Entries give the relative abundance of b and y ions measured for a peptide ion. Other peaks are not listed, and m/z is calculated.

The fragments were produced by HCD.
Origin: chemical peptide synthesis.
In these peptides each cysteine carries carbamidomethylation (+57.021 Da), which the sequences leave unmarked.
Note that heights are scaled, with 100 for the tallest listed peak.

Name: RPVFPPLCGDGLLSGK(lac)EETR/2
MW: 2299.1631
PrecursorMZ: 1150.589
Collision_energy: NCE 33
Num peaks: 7
175.119 41 y1
276.167 47 y2
405.209 13 y3
500.298 27 b4
1161.611 100 y10
1196.588 79 b11
1566.810 9 b15

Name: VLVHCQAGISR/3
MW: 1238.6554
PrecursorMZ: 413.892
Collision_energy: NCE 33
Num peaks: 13
175.119 28 y1
213.160 7 b2
262.151 10 y2
375.235 8 y3
396.195 29 y7^2
432.257 36 y4
464.725 65 y8^2
503.294 27 y5
514.259 10 y9^2
570.801 5 y10^2
631.352 30 y6
791.383 100 y7
928.442 15 y8

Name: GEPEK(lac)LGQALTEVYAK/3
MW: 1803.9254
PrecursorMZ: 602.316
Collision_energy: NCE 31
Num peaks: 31
147.113 67 y1
187.071 83 b2
218.150 30 y2
240.644 3 y4^2
284.124 7 b3
355.690 11 y6^2
381.213 35 y3
392.198 6 b7^2
413.167 6 b4
456.227 14 b8^2
480.282 33 y4
511.779 12 y9^2
548.288 3 b10^2
596.832 3 y11^2
609.324 27 y5
613.283 16 b5
663.333 20 b12^2
696.890 2 y12^2
710.372 100 y6
783.388 3 b7
794.399 2 b14^2
809.938 22 y14^2
823.456 46 y7
894.493 31 y8
911.447 14 b8
982.484 15 b9
1022.552 10 y9
1079.573 14 y10
1192.657 15 y11
1196.616 1 b11
1325.658 1 b12

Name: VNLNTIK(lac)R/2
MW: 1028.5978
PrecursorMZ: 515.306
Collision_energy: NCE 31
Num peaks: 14
175.119 50 y1
214.119 100 b2
327.203 8 b3
352.208 3 y5^2
375.235 24 y2
408.751 1 y6^2
428.250 3 b7^2
465.772 2 y7^2
488.319 15 y3
542.293 4 b5
589.367 41 y4
703.410 71 y5
816.494 84 y6
930.537 21 y7

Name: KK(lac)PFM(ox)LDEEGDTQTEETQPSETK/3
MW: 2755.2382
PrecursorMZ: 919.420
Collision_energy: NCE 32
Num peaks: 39
147.113 2 y1
248.160 3 y2
329.218 7 b2
345.177 1 y6^2
377.203 1 y3
464.235 1 y4
474.747 1 b7^2
539.268 1 b8^2
561.288 14 y5
573.340 1 b4
575.267 1 y10^2
603.789 1 b9^2
632.300 1 b10^2
689.346 1 y6
689.813 2 b11^2
689.820 2 y12^2
720.375 1 b5
740.337 1 b12^2
790.394 4 y7
804.367 1 b13^2
833.459 1 b6
854.890 1 b14^2
919.437 100 y8
948.486 1 b7
983.933 1 b16^2
1034.457 1 b17^2
1048.479 4 y9
1077.529 1 b8
1149.527 5 y10
1206.571 1 b9
1263.593 1 b10
1277.586 1 y11
1305.574 1 b22^2
1378.620 2 b11
1378.633 2 y12
1479.667 1 b12
1550.682 1 y14
1607.726 1 b13
1837.816 1 b15

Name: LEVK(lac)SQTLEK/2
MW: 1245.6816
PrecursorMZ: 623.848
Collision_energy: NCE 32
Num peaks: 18
147.113 23 y1
243.134 100 b2
276.155 15 y2
342.202 14 b3
389.239 9 y3
453.251 6 y7^2
490.287 20 y4
502.785 34 y8^2
542.318 1 b4
618.346 6 y5
629.350 1 b5
705.378 71 y6
757.409 1 b6
858.457 6 b7
905.494 57 y7
971.541 1 b8
1004.562 60 y8
1133.605 8 y9

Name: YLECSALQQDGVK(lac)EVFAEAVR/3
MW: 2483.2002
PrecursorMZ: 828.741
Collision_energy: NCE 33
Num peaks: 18
175.119 34 y1
274.187 9 y2
277.155 18 b2
345.224 25 y3
406.197 6 b3
474.267 25 y4
545.304 45 y5
560.803 8 y9^2
692.373 100 y6
760.391 5 y13^2
791.441 68 y7
920.484 92 y8
1120.600 81 y9
1219.668 8 y10
1265.547 5 b11
1276.690 15 y11
1391.717 15 y12
1519.775 4 y13